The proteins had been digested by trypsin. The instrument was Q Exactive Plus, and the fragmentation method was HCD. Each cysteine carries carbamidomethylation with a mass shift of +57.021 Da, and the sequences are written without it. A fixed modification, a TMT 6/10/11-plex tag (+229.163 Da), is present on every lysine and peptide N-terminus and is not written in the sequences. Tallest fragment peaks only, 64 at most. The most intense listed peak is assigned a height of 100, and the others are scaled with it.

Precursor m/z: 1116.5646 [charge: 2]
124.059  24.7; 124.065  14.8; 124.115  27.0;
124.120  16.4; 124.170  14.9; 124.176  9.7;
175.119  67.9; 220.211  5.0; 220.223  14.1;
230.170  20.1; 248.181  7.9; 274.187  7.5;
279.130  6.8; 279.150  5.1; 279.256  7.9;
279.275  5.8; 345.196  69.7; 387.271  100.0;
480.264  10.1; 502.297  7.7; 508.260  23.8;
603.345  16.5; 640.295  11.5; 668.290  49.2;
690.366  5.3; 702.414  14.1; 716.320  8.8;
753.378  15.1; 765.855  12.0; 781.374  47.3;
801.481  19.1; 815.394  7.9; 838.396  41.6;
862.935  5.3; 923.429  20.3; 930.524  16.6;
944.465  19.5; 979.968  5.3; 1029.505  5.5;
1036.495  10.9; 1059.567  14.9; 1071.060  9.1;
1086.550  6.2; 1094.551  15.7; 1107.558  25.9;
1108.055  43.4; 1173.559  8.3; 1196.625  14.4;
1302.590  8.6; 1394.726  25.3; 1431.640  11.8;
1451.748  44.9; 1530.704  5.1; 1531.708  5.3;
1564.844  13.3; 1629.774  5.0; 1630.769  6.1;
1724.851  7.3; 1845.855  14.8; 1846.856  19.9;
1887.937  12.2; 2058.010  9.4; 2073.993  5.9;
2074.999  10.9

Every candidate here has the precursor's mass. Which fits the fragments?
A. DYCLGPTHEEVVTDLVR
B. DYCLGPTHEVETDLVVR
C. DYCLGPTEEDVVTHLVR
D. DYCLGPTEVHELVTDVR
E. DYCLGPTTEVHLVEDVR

Answer: A
How many b and y ions match? 36 for A, 26 for B, 22 for C, 22 for D and 19 for E.

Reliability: confident
Labelled peaks:
y3 387.271
b1 345.196
y1 175.119
b3 668.290
b4 781.374
y13 1451.748
precursor-NH3++ 1108.055
b5 838.396
precursor-H2O++ 1107.558
y12 1394.726
b2 508.260
b14++ 923.429
intact tag 230.170
b14 13C 1846.856
y16++ 944.465
y7 801.481
y8 930.524
y5 603.345
a4 753.378
y9 1059.567
b14 1845.855
y10 1196.625
y6 702.414
y14 1564.844
y16 1887.937
b11++ 765.855
b10 1431.640
a3 640.295
b7 1036.495
a2 480.264
b16 2058.010
b10++ 716.320
b9 1302.590
b8 1173.559
b12++ 815.394
y4 502.297
y2 274.187
y15 1724.851
b12 13C 1630.769
b16++ 1029.505
b11 13C 1531.708
y15++ 862.935
b15++ 979.968
b11 1530.704
b12 1629.774